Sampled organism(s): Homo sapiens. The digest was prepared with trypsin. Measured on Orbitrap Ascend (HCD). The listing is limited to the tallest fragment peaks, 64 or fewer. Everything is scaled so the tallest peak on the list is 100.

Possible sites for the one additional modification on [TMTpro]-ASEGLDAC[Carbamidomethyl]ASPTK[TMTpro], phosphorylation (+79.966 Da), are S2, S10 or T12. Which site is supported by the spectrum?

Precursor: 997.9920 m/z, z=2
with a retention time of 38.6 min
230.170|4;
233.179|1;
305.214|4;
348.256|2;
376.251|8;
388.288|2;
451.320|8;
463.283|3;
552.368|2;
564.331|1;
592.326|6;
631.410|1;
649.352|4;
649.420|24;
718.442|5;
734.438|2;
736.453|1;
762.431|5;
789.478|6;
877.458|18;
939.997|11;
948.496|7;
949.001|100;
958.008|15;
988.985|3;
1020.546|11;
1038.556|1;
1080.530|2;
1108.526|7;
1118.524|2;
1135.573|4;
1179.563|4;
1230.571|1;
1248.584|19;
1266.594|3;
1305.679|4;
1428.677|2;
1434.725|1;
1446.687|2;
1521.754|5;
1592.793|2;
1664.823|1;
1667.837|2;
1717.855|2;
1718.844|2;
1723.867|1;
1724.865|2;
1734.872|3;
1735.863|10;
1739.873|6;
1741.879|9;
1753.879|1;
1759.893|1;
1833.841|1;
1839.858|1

Placement on S10 fits y2 at 552.368 and y3 at 649.420; placement on T12 does not. b6 at 877.458, b7 at 948.496 and b8 at 1108.526 can be explained by S10 but not by S2. The modification is on S10: [TMTpro]-ASEGLDAC[Carbamidomethyl]AS[Phospho]PTK[TMTpro].

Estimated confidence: 99%
Explained peaks:
- 305.214: intact tag
- 348.256: a1
- 376.251: b1
- 451.320: y1
- 463.283: b2
- 552.368: y2
- 564.331: a3
- 592.326: b3
- 631.410: y3-H2O
- 649.352: b4
- 649.420: y3
- 718.442: y4-H3PO4
- 734.438: a5
- 762.431: b5
- 789.478: y5-H3PO4
- 877.458: b6
- 948.496: b7
- 949.001: precursor-H3PO4 2+
- 988.985: precursor-H2O 2+
- 1020.546: y7-H3PO4
- 1080.530: a8
- 1108.526: b8
- 1118.524: y7
- 1135.573: y8-H3PO4
- 1179.563: b9
- 1248.584: b10-H3PO4
- 1305.679: y10-H3PO4
- 1434.725: y11-H3PO4
- 1446.687: b12-H3PO4
- 1521.754: y12-H3PO4